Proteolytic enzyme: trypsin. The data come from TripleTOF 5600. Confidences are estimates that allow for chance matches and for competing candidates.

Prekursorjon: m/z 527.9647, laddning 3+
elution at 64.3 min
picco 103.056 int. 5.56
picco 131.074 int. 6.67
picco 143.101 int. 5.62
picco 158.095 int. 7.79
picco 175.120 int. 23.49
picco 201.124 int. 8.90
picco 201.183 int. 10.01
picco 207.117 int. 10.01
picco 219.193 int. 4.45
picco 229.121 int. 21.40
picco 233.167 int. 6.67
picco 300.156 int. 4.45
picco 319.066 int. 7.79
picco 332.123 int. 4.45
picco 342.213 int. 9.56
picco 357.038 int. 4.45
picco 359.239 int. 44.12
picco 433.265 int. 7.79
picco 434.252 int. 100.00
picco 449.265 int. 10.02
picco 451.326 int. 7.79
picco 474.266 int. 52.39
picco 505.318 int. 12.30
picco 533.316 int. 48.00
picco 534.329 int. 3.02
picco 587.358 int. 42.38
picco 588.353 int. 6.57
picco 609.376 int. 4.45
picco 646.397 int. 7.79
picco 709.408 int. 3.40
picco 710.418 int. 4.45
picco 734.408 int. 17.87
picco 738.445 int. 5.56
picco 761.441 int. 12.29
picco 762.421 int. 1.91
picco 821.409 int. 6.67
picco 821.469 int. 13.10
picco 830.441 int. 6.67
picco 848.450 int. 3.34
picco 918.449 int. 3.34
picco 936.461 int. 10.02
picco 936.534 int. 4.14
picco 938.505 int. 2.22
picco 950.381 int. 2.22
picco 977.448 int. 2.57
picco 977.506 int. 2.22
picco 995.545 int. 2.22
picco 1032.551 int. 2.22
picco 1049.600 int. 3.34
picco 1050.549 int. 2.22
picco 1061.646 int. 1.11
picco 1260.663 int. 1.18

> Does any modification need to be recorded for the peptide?
Yes, namely an iTRAQ 8-plex tag on the N-terminus.

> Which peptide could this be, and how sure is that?
[iTRAQ8plex]-EVLDSFLDLAR, probability 99%

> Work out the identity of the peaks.
175.12 (y(1)), 359.24 (y(3)), 474.27 (y(4)), 587.36 (y(5)), 734.41 (y(6)), 936.46 (y(8)), 434.25 (b(1)), 533.32 (b(2)), 646.40 (b(3)), 761.44 (b(4)), 848.45 (b(5)), 995.55 (b(6)), 158.10 (y(1)-NH3), 342.21 (y(3)-NH3), 229.12 (y(4)-NH3++), 1032.55 (y(9)-NH3), 830.44 (b(5)-H2O), 977.51 (b(6)-H2O), 300.16 (int. DLA)

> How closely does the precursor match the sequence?
With a calculated m/z of 527.9645, the error comes to +0.4 ppm.

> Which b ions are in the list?
b1, b2, b3, b4, b5 and b6.

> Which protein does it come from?
Neutral amino acid transporter B(0) (SLC1A5, Q15758), residues 179 to 189.

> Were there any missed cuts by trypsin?
None were missed.